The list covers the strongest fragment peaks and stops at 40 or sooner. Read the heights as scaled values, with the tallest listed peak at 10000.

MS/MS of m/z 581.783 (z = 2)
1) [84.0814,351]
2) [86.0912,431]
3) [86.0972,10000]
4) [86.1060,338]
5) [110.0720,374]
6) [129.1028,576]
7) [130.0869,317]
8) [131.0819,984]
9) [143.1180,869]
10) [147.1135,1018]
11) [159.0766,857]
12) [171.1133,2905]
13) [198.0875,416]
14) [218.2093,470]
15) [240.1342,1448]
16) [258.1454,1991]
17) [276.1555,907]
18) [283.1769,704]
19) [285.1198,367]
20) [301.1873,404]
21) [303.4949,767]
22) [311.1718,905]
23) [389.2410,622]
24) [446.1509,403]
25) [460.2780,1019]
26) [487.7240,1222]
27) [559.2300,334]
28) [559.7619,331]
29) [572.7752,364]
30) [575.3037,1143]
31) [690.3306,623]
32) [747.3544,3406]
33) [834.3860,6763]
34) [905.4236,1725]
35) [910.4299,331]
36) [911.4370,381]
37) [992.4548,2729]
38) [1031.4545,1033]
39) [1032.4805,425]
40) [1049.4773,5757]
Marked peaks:
* 147.1135 = y1 +K
* 276.1555 = y2 +E
* 389.2410 = y3 +L
* 460.2780 = y4 +A
* 575.3037 = y5 +D
* 690.3306 = y6 +D
* 747.3544 = y7 +G
* 834.3860 = y8 +S
* 905.4236 = y9 +A
* 992.4548 = y10 +S
* 1049.4773 = y11 +G
* 171.1133 = b2 +IG
* 258.1454 = b3 +S
* 129.1028 = y1-H2O
* 130.0869 = y1-NH3
* 487.7240 = y10-H2O^2
* 240.1342 = b3-H2O
* 311.1718 = b4-H2O
* 143.1180 = a2
* 572.7752 = prec-H2O^2
* 131.0819 = int SA-CO
* 159.0766 = int SA
* 84.0814 = imm(K-NH3)
* 86.0972 = imm(L/I)
Putative peptide: IGSASGDDALEK
Posterior probability: 99%
Modifications: none | Calculated monoisotopic mass: 1161.5513 Da | Backbone bonds with an ion: 11 of 11 | Source protein: Phosphoserine aminotransferase (Psat, Q9VAN0) | Residues: 301-312 | Taxon: Drosophila melanogaster

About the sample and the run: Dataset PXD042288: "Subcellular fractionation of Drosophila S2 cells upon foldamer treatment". Taxonomy: Drosophila melanogaster. The sample: material: cultured cells; medium: Schneider's Drosophila medium; time: 48 h. The protease used was trypsin. Peptides were fragmented with HCD and the spectra were recorded on Q Exactive HF.